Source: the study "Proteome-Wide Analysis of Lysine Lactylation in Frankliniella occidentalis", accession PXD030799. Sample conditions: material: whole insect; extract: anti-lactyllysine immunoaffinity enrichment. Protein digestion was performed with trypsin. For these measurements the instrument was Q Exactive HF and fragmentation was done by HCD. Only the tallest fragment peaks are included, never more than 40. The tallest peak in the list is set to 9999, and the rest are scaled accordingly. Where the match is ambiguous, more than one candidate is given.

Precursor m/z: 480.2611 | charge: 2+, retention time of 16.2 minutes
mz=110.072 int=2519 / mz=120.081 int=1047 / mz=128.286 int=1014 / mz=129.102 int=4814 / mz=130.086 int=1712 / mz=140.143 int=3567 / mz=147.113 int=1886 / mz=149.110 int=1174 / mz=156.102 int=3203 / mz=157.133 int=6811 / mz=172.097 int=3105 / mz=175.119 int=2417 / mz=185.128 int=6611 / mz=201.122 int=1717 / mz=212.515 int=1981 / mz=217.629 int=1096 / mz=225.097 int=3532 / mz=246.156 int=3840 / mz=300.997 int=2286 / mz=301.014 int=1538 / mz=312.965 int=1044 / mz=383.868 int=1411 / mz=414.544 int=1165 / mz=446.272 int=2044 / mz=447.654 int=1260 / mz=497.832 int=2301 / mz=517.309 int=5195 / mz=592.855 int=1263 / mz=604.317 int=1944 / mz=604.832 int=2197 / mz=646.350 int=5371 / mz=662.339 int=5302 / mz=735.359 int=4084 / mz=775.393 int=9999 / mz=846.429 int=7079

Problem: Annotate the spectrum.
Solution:
| m/z | ion |
|---|---|
| 175.119 | y1 |
| 246.156 | y2 |
| 446.272 | y3 |
| 517.309 | y4 |
| 646.350 | y5 |
| 775.393 | y6 |
| 846.429 | y7 |
| 185.128 | b2 |
| 157.133 | a2 |

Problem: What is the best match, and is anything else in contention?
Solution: LAEEAK(+72.02)AR [good]

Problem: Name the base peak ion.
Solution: The m/z 775.393 peak is y6, meaning the last 6 residues (EEAKAR), charge 1+.

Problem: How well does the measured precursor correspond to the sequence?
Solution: Against the calculated m/z of 480.2615, the error is -0.7 ppm.

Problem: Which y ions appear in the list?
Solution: y1, y2, y3, y4, y5, y6 and y7.

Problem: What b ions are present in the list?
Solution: b2.